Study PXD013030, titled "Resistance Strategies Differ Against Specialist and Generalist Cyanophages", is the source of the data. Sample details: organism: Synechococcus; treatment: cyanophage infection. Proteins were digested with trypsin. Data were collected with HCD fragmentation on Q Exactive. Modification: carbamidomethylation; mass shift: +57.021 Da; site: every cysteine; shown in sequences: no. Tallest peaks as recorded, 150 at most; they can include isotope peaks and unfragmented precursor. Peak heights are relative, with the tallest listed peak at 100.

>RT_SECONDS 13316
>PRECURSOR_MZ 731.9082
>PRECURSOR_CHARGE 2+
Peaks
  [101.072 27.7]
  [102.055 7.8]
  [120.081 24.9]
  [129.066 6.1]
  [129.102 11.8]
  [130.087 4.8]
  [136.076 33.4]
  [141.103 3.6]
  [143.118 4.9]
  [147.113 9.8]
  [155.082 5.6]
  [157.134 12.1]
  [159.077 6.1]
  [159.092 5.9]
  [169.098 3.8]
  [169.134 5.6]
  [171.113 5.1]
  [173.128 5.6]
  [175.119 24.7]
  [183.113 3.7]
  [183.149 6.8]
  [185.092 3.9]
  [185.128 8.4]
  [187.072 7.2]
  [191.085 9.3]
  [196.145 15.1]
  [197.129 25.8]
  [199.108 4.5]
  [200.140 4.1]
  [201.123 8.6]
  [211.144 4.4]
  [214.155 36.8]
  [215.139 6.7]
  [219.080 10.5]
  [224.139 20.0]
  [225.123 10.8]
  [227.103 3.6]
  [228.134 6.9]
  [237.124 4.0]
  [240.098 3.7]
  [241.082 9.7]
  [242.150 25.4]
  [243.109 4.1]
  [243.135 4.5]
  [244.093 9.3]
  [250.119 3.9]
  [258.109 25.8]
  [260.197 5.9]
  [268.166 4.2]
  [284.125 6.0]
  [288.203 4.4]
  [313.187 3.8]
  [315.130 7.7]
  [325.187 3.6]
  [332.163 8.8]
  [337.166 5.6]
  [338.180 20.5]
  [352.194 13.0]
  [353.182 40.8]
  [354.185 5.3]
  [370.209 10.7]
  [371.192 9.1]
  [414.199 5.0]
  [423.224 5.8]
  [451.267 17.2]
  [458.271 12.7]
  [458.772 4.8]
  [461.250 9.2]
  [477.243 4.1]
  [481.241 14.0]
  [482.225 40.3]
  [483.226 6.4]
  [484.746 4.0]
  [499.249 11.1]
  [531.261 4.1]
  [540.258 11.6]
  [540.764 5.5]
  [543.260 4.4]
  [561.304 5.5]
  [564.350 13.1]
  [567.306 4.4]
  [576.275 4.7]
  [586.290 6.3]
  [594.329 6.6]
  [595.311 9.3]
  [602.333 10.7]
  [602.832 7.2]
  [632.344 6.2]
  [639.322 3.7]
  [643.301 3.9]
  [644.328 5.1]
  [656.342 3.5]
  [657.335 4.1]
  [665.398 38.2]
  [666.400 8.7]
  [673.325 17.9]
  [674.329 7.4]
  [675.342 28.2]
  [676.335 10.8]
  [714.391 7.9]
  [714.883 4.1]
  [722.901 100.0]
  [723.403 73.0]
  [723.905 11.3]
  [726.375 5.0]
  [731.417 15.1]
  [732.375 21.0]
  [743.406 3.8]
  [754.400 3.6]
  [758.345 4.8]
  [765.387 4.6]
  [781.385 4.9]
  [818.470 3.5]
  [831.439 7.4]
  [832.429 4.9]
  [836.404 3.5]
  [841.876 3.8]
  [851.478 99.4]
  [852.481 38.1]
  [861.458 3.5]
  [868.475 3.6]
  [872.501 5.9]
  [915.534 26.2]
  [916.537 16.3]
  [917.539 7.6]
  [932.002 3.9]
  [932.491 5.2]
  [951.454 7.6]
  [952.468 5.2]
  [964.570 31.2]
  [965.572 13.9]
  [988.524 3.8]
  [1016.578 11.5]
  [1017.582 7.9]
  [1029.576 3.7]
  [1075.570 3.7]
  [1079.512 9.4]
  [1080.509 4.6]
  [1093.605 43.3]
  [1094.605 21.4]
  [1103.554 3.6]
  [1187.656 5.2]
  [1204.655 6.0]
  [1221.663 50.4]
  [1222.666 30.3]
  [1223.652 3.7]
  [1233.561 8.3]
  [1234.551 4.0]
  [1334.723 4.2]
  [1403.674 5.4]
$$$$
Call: QLQEIWTLLYR
Assignment confidence: 99%
Competing matches: -
PTMs: none
Elemental formula: C69H107N17O18
Bond coverage: 9 of 10
Observed mass: 1461.802 Da
Residues the ladder does not order: Q1-L2
Identified fragments: 101.072 is a1, 102.055 is immonium E, 136.076 is immonium Y, 159.092 is immonium W, 175.119 is y1, 197.129 is int TL-H2O, 214.155 is a2, 215.139 is int TL, 224.139 is b2-H2O, 225.123 is b2-NH3, 240.098 is int QE-H2O, 242.150 is b2, 243.135 is int EI, 258.109 is int QE, 338.180 is y2, 352.194 is b3-H2O, 353.182 is b3-NH3, 354.185 is b3-NH3 13C, 370.209 is b3, 371.192 is int LQE, 451.267 is y3, 481.241 is b4-H2O, 482.225 is b4-NH3, 483.226 is b4-NH3 13C, 499.249 is b4, 564.350 is y4, 594.329 is b5-H2O, 595.311 is b5-NH3, 602.333 is y9-H2O++, 602.832 is y9-H2O++ 13C, 665.398 is y5, 666.400 is y5 13C, 722.901 is precursor-H2O++, 723.403 is precursor-H2O++ 13C, 723.905 is precursor-H2O++ 13C2, 781.385 is b6-NH3, 851.478 is y6, 852.481 is y6 13C, 964.570 is y7, 965.572 is y7 13C, 1093.605 is y8, 1094.605 is y8 13C, 1221.663 is y9, 1222.666 is y9 13C